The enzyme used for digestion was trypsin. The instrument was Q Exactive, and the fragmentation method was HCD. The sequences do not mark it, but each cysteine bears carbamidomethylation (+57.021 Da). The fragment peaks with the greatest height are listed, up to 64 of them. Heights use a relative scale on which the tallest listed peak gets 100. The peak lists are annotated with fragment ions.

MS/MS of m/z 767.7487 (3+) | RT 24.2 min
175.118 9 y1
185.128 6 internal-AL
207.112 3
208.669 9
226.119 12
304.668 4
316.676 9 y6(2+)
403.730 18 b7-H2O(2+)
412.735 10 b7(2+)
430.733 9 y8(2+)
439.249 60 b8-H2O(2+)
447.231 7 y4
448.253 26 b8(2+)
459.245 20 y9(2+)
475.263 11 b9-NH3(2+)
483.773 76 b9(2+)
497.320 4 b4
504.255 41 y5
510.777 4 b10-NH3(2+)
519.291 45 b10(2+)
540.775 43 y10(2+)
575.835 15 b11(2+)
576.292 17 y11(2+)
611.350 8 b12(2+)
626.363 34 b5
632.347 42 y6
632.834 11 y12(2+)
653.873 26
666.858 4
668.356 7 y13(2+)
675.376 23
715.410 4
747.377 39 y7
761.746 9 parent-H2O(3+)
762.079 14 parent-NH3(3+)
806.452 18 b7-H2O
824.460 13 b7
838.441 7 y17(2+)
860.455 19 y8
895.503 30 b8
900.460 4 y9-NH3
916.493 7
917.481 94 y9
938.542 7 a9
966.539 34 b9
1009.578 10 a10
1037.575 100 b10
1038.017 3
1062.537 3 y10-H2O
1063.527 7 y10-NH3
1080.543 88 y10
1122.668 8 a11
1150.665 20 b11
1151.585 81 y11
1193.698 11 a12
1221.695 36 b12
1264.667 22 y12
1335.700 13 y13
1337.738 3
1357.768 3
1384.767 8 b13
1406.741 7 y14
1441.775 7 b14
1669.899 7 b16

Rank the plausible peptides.
RIINEPTAAALAYGLDKGTGNR
Confidence: 99%

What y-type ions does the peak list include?
y1, y4, y5, y6, y7, y8, y9, y10, y11, y12, y13, y14 and y17.

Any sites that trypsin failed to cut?
2 missed, following R1 and K17.

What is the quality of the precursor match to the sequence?
The error is +0.3 ppm relative to the theoretical m/z of 767.7485.

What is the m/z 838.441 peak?
You are looking at y17(2+) at m/z 838.441, which corresponds to the last 17 residues (PTAAALAYGLDKGTGNR), charge 2+.